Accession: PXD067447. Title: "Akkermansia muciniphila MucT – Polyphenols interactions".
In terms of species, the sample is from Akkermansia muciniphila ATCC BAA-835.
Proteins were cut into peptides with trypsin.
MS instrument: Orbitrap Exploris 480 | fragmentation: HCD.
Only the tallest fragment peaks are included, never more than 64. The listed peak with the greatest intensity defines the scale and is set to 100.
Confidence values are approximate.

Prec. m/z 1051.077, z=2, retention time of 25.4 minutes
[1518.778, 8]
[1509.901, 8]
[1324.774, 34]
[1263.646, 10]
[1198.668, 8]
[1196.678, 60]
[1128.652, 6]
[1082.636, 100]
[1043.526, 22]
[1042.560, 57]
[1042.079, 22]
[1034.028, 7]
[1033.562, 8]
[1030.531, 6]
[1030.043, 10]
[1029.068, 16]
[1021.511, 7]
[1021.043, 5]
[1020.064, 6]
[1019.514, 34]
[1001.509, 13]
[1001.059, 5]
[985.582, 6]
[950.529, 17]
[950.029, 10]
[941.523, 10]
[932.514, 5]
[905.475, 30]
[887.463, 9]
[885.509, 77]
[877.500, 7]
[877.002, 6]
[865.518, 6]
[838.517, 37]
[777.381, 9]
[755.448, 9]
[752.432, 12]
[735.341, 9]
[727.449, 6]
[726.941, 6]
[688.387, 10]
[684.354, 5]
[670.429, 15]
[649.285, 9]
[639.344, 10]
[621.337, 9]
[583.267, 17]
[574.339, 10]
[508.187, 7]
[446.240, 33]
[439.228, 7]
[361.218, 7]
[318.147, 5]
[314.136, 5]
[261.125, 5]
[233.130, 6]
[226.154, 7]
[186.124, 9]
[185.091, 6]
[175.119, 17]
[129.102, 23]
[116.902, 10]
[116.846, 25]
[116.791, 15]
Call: TTEPYGKKNPFPAPVLSVR [99%]
Calculated monoisotopic mass: 2100.1368 Da
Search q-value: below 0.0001
Fragment ions: y10 = 1082.636, y16^2 = 885.509, y11 = 1196.678, precursor-17^2 = 1042.560, y8 = 838.517, y12 = 1324.774, b9 = 1019.514, int PYGK = 446.240, b8 = 905.475, precursor-18^2 = 1042.079, y1 = 175.119, y17^2 iso1 = 950.529, y6 = 670.429, b9-18 = 1001.509, b11 = 1263.646, int PYGKK = 574.339, y17^2 = 950.029, y17-17^2 = 941.523, b8-18 = 887.463, y14^2 = 755.448, b7 = 777.381, int GK = 186.124, b6 = 649.285, y14 = 1509.901, y16-17^2 iso1 = 877.500, y3 = 361.218, y9 = 985.582, y16-17^2 = 877.002, y13^2 iso1 = 727.449, y13^2 = 726.941, b2-18 = 185.091, int PY-28 = 233.130, b3-18 = 314.136, int PY = 261.125, int PYG = 318.147